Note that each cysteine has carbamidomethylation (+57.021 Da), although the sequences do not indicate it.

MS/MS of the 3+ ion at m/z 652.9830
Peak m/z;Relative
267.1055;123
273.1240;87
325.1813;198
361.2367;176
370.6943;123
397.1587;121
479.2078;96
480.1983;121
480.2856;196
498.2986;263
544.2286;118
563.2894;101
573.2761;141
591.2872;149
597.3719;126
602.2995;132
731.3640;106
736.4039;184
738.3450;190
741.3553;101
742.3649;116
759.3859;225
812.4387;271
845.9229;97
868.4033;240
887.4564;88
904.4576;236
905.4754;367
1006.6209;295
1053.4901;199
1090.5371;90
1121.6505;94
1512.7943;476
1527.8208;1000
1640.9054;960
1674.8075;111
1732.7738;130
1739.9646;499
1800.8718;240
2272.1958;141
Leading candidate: EHPNLFEWFCVHTLK
Probability correct: 0.99
PTMs: only the fixed ones
Calculated mass: 1955.9352 Da
Matched intensity: 33%
Bond coverage: 8 of 14
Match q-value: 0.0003
Organism: Mus musculus
Order taken from the database: E1-H2, P3-L5, F9-C10, T13-K15
Matched peaks: y3 +TLK (361.24), y4 +H (498.30), y5 +V (597.37), y7 +FC (904.46), y8 +W (1090.54), y13(2+) (845.92), b2 +EH (267.11), b5 +PNL (591.29), b6 +F (738.35), b8 +EW (1053.49), y4-18 (480.29), y6-17(2+) (370.69), y7-17 (887.46), y11-18(2+) (731.36), b5-18 (573.28), a5 (563.29), internal-PNL (325.18), internal-CVH (397.16), internal-FCVH (544.23)

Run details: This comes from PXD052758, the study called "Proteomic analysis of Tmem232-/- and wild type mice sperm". Source species: Mus musculus. Experimental condition: material: sperm from caudal epididymis; time: 8 weeks old; multiplexed genotypes: Tmem232 knockout and wild type. Digestion of the proteins employed trypsin. The measurements were made on timsTOF Pro. The peak lists were processed by MaxQuant, which moves fragments of known charge to their 1+ m/z.